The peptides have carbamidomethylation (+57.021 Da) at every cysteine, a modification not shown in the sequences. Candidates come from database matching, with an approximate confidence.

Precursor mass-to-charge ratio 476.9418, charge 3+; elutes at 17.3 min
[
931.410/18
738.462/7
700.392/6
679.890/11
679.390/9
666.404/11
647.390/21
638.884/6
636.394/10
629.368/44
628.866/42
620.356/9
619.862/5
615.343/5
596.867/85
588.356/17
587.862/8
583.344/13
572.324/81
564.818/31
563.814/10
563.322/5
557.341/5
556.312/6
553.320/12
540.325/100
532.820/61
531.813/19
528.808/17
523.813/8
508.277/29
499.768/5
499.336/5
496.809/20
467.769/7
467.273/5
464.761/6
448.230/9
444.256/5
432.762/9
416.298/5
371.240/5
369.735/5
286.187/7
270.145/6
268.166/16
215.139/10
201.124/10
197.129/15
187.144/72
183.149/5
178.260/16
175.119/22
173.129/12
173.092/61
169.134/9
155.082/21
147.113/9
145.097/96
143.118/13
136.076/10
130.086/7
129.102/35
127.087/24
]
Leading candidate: ATLSSIRHM[+15.9949]IRK - very strong
Elemental formula: C60H109N21O17S | Intensity explained: 57% | Bonds covered: 7 of 11 | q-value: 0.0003 | Precursor neutral mass: 1427.804 Da | Order not shown by the fragments: S5-R7, H8-M9, I10-R11
Peak annotations: 129.102 (y1-H2O), 130.086 (y1-NH3), 145.097 (a2), 147.113 (y1), 155.082 (b2-H2O), 173.092 (b2), 268.166 (b3-H2O), 286.187 (y2-NH3), 416.298 (y3), 444.256 (int(SSIR)), 496.809 (y8-CH4SO(2+)), 499.336 (y4-CH4SO), 528.808 (y8(2+)), 540.325 (y9-CH4SO(2+)), 572.324 (y9(2+)), 596.867 (y10-CH4SO(2+)), 619.862 (y10-H2O(2+)), 620.356 (y10-NH3(2+)), 628.866 (y10(2+)), 629.368 (y10(2+)+i), 636.394 (y5-CH4SO), 647.390 (y11-CH4SO(2+)), 679.390 (y11(2+)), 679.890 (y11(2+)+i), 700.392 (y5)

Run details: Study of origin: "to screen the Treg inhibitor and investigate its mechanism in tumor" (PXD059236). This one is from Homo sapiens. Experimental condition: strain: HEK293T expressing RUNX1-Clu-Myc; genotype: overexpression of RUNX1-Clu-Myc; treatment: MG132 then Lanatoside C; dose: MG132 5 µM; time: MG132 1 h, then Lanatoside C 6 h. The digesting enzyme was trypsin. Fragmentation was carried out by HCD, with Orbitrap Fusion Lumos as the instrument.